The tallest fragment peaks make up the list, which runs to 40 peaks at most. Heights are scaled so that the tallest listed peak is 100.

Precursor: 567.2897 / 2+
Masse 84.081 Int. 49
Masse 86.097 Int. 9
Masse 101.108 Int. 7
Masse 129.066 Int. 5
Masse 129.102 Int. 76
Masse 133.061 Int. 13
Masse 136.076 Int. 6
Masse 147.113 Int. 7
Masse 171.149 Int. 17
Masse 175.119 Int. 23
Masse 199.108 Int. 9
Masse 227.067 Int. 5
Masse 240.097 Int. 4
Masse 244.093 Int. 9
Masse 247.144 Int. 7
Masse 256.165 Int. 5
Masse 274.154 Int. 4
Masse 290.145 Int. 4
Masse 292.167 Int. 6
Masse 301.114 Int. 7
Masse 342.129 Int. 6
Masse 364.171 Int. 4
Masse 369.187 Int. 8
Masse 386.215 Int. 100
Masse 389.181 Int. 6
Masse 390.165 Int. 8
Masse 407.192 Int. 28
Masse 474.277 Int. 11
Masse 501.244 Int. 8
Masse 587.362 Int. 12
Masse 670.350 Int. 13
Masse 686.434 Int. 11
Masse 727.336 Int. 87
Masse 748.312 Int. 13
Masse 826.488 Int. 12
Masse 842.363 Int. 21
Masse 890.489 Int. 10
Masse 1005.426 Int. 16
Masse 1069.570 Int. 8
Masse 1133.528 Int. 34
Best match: DQGM(+15.99)VINGKR
Confidence: 90%
Mods: oxidation on M4 | Chemical formula: C45H80N16O16S | Explained intensity: 24% | Bonds covered: 6 of 9 | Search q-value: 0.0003 | Source protein: Protein transport protein SEC61 (SEC61, P32915) | Protein positions: 397-406 | Taxon: Saccharomyces cerevisiae
Matched peaks: 175.119 (y1 +R), 474.277 (y4 +NGK), 587.362 (y5 +I), 686.434 (y6 +V), 890.489 (y8 +GM(+15.99)), 244.093 (b2 +DQ), 301.114 (b3 +G), 826.488 (y8-CH4SO), 227.067 (b2-NH3), 84.081 (Imm-K-NH3), 86.097 (Imm-L/I), 101.108 (Imm-K)

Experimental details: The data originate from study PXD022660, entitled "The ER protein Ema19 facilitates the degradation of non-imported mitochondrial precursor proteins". The study covers Chlamydomonas reinhardtii and Saccharomyces cerevisiae. Experimental condition: material: cell lysate; medium: full medium with 2% glucose; extract: GFP-Trap co-immunoprecipitation, on-bead tryptic digest. Protease used: trypsin. Spectra from Q Exactive HF. Where isotope peaks gave a fragment's charge, it was converted to its singly charged m/z.